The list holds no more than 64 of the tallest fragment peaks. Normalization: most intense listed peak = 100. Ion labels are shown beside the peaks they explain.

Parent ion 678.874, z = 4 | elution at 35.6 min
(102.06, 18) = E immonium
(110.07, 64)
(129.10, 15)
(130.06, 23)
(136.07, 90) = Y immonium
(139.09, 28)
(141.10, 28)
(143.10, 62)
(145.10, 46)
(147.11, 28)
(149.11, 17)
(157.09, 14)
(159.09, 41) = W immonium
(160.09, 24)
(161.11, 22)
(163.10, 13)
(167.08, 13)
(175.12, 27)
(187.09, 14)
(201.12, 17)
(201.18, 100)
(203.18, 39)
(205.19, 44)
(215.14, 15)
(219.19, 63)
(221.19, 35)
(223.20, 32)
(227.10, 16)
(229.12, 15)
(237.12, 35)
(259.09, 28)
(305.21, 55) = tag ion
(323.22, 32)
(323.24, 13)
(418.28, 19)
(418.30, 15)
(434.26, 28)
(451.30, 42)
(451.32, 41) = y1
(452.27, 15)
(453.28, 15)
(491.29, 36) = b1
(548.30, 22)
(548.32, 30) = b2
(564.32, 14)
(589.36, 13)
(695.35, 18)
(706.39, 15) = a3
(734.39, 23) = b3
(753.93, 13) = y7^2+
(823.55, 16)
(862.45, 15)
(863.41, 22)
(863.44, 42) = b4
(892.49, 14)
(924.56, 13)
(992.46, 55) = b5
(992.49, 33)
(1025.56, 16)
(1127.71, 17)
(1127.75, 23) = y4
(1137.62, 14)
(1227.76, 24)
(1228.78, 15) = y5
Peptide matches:
* [iTRAQ8plex]-WGWEEITYDTPFK[iTRAQ8plex]K[iTRAQ8plex]: very strong, 99%
Mods: an iTRAQ 8-plex tag on the N-terminus, an iTRAQ 8-plex tag on K13 and an iTRAQ 8-plex tag on K14
Formula: C108[13C]21H190N27[15N]3O33
Bond coverage: 9 of 13
Protein: Galectin (LGALS8, A0ABI7XJ11)
Residues: 86-99
Stretches of unproven order: I6-T7, Y8-D9, P11-K13

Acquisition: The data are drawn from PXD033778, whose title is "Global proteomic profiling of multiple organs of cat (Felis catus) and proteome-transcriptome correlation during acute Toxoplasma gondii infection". The sample originates from Felis catus. Proteolytic enzyme: trypsin. Recorded on TripleTOF 5600.